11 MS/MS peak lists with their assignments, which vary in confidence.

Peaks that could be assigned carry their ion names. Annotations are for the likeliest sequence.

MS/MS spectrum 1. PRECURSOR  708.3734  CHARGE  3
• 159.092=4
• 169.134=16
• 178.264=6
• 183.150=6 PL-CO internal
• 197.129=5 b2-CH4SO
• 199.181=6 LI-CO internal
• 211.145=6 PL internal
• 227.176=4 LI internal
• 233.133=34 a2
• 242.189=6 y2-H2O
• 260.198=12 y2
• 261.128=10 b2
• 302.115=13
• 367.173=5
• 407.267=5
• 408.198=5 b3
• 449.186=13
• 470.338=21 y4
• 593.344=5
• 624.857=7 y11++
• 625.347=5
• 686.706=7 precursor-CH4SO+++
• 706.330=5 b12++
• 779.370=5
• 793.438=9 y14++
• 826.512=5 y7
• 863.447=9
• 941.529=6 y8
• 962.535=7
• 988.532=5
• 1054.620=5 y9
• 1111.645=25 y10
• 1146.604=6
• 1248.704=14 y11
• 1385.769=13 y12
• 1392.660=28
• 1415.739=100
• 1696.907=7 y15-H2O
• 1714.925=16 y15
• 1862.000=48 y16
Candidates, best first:
1) M(+15.99)LFESIHHGLDDIQPLIK via the M+1 peak - 99%

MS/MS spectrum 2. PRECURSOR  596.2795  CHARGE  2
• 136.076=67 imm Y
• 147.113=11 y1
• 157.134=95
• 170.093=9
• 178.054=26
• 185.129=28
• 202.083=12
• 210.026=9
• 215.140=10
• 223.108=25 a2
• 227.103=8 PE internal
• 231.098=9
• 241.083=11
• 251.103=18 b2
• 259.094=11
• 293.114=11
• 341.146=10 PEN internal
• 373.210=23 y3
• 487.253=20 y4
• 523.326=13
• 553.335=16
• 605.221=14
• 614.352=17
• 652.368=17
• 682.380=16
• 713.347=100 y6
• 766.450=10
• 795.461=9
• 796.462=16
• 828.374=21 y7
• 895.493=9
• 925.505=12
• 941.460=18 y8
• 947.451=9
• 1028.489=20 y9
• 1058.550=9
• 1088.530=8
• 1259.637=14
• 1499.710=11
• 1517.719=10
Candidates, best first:
1) YSLDPENPT(+27.99)K - 90%

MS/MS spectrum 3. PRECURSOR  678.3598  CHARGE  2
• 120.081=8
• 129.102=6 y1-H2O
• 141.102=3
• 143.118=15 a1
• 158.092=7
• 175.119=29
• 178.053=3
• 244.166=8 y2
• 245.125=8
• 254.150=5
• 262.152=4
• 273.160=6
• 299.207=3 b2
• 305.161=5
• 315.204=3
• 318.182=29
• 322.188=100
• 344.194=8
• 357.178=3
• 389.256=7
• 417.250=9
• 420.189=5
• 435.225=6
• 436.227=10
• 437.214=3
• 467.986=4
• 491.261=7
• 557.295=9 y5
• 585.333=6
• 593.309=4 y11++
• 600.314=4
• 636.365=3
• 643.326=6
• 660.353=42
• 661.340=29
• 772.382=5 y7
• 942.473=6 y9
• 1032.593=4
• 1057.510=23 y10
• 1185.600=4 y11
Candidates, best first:
1) (+57.02)-LKDGLSQPSEPK - 85%

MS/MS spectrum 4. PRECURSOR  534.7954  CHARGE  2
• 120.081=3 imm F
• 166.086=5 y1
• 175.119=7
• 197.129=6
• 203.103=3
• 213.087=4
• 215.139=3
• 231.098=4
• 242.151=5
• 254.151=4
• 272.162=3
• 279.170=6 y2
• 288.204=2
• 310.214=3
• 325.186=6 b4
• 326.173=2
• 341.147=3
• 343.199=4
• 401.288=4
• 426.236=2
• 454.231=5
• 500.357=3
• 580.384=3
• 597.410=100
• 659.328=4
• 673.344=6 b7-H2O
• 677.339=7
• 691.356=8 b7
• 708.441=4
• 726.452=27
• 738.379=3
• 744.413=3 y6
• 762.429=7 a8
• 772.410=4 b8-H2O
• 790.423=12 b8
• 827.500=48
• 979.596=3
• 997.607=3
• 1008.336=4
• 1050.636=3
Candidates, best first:
1) LPGGHQTVLF - 70%

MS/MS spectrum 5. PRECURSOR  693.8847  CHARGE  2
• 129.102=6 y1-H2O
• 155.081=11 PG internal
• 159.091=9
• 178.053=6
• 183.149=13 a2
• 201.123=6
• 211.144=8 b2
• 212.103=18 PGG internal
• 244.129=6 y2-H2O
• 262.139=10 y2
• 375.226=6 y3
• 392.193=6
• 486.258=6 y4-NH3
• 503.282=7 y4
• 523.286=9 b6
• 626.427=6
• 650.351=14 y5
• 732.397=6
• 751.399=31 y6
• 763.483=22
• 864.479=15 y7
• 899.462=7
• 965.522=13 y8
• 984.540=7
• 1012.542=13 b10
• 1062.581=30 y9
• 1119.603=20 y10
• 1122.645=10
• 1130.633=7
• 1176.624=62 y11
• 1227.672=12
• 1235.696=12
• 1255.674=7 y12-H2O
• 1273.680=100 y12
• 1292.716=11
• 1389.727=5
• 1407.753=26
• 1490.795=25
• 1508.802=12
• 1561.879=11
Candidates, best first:
1) LPGGPTLTFQIS(+27.99)K - 90%

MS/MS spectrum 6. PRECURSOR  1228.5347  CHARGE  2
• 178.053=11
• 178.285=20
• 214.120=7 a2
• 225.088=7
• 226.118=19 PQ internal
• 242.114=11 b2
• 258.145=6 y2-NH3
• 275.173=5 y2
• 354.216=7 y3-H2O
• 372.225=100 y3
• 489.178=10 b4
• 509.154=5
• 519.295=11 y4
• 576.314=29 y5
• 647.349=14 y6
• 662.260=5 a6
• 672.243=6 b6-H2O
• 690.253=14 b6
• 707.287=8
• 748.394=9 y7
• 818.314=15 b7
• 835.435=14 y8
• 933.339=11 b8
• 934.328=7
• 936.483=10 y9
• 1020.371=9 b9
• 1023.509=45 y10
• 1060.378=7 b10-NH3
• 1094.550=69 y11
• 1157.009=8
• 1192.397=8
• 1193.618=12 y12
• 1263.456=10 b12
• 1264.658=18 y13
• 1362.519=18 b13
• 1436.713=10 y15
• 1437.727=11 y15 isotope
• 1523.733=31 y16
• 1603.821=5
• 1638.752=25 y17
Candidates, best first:
1) (+57.02)-SPSC(+57.02)SNQDSGDAVASTSTAGFPQK - 75%

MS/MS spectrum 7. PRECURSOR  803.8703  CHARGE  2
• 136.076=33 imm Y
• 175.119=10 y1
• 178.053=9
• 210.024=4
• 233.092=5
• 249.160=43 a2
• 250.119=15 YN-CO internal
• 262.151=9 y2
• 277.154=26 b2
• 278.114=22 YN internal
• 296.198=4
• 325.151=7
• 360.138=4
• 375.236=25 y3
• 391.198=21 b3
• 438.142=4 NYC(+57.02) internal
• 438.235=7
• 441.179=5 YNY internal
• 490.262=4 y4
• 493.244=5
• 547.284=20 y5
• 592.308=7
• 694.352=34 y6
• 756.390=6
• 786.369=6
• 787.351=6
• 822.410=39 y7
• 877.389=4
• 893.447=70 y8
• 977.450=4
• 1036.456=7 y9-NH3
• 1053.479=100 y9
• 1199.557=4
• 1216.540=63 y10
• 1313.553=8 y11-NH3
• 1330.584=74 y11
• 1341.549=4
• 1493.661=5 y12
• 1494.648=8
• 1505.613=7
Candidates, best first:
1) IYNYC(+57.02)AQFGDISR - 99%

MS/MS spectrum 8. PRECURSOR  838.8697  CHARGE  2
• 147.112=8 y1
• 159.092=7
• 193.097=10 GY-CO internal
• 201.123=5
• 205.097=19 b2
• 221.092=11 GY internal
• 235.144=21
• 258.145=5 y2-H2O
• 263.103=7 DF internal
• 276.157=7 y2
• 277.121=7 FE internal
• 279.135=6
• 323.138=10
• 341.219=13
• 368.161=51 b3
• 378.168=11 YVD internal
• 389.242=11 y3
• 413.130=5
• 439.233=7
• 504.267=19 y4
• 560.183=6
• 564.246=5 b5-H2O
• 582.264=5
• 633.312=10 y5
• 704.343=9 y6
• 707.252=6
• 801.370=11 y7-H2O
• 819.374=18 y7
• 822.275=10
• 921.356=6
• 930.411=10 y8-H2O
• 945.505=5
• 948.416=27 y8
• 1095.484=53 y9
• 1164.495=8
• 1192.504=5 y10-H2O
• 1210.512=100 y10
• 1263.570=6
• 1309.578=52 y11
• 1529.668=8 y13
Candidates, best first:
1) FGYVDFES(+27.99)AEDLEK - 90%

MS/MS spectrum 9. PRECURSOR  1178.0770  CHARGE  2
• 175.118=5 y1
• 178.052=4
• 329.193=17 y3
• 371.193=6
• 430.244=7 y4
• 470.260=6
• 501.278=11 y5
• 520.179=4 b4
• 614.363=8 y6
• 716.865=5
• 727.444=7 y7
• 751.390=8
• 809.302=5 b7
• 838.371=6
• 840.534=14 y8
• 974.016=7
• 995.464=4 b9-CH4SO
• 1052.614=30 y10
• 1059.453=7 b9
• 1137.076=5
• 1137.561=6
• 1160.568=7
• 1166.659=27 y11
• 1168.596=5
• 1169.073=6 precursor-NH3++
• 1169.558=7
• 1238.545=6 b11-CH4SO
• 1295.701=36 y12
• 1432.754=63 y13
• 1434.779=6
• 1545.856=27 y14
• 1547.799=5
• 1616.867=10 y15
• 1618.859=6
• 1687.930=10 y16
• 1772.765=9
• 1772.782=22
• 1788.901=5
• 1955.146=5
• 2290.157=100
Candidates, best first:
1) M(+15.99)EDQFAALHENPDIIIATPGR via the M+1 peak - 99%

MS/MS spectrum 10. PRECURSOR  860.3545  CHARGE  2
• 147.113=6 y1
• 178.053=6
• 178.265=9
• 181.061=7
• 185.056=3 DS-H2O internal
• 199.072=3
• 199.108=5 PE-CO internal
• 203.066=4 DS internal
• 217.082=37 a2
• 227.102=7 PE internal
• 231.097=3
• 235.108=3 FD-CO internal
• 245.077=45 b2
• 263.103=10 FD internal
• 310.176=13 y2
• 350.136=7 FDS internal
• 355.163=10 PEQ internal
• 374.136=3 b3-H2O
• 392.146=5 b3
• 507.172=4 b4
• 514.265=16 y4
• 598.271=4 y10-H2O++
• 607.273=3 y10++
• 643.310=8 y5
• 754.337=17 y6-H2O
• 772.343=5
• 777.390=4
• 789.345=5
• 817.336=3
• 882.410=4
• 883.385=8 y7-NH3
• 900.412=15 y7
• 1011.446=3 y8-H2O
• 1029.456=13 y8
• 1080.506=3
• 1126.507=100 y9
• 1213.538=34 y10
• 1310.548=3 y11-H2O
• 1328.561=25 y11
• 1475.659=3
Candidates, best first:
1) DEFDSPEQT(+27.99)EGFYK - 90%

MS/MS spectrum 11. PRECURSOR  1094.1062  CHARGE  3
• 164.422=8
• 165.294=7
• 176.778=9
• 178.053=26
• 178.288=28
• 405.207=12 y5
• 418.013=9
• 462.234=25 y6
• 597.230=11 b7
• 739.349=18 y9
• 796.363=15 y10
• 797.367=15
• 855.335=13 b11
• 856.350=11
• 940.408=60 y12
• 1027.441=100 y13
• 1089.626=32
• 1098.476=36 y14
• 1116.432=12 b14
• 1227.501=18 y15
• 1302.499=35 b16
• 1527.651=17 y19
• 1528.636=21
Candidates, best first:
1) (+57.02)-GGSGGSHGGGSGFGGESGGSYGGGEEASGSGGGYGGGSGK - 15%
2) GGSGGSH(+57.02)GGGSGFGGESGGSYGGGEEASGSGGGYGGGSGK - 10%
Same sequence; the site is what is uncertain.

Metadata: The analysed material came from Mus musculus. Digest: trypsin. Acquisition instrument: Orbitrap Fusion Lumos. Fragment m/z values are singly charged equivalents where a charge could be assigned, and as recorded otherwise.